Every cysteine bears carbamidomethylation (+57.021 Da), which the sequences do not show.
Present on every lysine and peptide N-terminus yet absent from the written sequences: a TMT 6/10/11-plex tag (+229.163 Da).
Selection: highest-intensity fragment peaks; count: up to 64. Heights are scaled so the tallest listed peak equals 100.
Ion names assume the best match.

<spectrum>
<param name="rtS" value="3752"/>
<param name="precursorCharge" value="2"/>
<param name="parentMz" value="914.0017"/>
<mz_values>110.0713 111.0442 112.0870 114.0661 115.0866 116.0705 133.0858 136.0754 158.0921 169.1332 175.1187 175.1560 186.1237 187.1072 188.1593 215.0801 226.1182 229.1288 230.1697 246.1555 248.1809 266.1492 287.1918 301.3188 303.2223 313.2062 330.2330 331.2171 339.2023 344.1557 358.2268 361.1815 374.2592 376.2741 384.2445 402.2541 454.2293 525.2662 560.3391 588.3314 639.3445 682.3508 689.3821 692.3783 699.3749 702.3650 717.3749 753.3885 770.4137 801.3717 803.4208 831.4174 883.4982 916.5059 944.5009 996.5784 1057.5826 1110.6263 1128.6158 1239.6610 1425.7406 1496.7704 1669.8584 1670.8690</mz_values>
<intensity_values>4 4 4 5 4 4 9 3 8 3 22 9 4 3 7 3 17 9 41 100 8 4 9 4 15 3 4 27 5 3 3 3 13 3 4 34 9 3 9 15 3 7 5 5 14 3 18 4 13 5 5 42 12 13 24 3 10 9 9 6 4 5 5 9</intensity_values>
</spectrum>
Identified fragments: {"y(2)+": 246.1555, "b(5)+": 831.4174, "intact tag": 230.1697, "b(2)+": 402.2541, "b(1)+": 331.2171, "b(6)+": 944.5009, "y(1)+": 175.1187, "b(4)+": 717.3749, "int. PQ": 226.1182, "a(1)+": 303.2223, "b(3)+": 588.3314, "y(6)+": 699.3749, "y(7)+": 770.4137, "a(2)+": 374.2592, "a(6)+": 916.5059, "y(8)+": 883.4982, "b(7)+": 1057.5826, "b(8)+": 1128.6158, "y(10)+": 1110.6263, "a(3)+": 560.3391, "int. PQLD": 454.2293, "y(2)-NH3+": 229.1288, "y(1)-NH3+": 158.0921, "y(6)-NH3+": 682.3508, "y(11)+": 1239.6610, "a(5)+": 803.4208, "int. PQL": 339.2023, "a(4)+": 689.3821, "y(13)+": 1496.7704, "y(7)-NH3+": 753.3885, "R-NH3 immonium": 112.0870, "y(12)+": 1425.7406, "b(2)-H2O+": 384.2445, "y(3)+": 361.1815, "int. PQLDA": 525.2662, "y(3)-NH3+": 344.1557, "y(9)+": 996.5784}
Candidate peptides: {"TAWENIIAPQLDAR": 0.99}
PTMs: only the fixed ones; Molecular formula: C79[13C]4H132N21[15N]O24; Monoisotopic mass: 1825.9889 Da; Precursor mass error: -0.0 ppm; Explained intensity: 81%; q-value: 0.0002

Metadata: Digestion of the proteins employed trypsin.